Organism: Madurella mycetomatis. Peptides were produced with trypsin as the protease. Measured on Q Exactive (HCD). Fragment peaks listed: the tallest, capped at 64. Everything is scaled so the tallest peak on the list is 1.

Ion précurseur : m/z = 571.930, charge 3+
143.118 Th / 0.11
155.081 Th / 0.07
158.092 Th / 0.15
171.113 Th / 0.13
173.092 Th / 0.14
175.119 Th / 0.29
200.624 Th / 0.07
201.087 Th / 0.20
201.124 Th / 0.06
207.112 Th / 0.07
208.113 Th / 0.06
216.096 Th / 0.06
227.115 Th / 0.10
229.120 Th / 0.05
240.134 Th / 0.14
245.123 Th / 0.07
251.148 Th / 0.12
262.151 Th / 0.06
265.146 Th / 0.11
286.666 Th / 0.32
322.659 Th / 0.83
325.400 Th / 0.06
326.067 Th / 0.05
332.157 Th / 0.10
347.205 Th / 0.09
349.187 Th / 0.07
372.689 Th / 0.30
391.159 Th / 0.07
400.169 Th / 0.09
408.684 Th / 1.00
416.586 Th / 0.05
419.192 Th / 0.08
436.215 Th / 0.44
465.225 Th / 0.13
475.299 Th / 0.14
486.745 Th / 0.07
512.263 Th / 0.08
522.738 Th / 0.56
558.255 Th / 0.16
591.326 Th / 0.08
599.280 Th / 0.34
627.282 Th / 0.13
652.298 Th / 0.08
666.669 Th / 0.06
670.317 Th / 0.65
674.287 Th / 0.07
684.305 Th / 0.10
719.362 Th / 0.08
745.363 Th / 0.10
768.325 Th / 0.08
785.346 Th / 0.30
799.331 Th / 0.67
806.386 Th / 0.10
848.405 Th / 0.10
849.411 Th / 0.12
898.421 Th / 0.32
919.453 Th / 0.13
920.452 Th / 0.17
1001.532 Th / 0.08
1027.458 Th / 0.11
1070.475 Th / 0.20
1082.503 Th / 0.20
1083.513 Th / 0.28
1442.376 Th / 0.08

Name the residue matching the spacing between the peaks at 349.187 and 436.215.
They sit 87.028 apart, and that matches serine (S) (residue mass 87.032).

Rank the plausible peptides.
SRREDGDIDAYSSSR 0.99

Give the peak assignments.
b7²⁺ = 408.684 | b5²⁺ = 322.659 | b7-NH3 = 799.331 | y6 = 670.317 | b9²⁺ = 522.738 | y4 = 436.215 | y5 = 599.280 | y8 = 898.421 | y7 = 785.346 | y1 = 175.119 | y10 = 1070.475 | b10²⁺ = 558.255 | y1-NH3 = 158.092 | b5-NH3 = 627.282 | b8²⁺ = 465.225 | b9-NH3 = 1027.458 | b4²⁺ = 265.146 | y3-NH3 = 332.157 | b6-NH3 = 684.305 | b2-NH3 = 227.115 | b7-NH3²⁺ = 400.169 | y7-NH3 = 768.325 | y4-NH3 = 419.192 | y6-H2O = 652.298 | b4-NH3 = 512.263 | y3 = 349.187 | b3²⁺ = 200.624 | y2-NH3 = 245.123 | y2 = 262.151 | int DI-CO = 201.124 | int DI = 229.120

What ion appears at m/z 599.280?
m/z 599.280 is identified as y5, representing the last 5 residues (YSSSR), charge 1+.

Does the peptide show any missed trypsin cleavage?
Total missed: 2 (after R2 and R3).

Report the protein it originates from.
Splicing factor U2AF subunit (MMYC01_206489, A0A175W400), residues 56 to 70.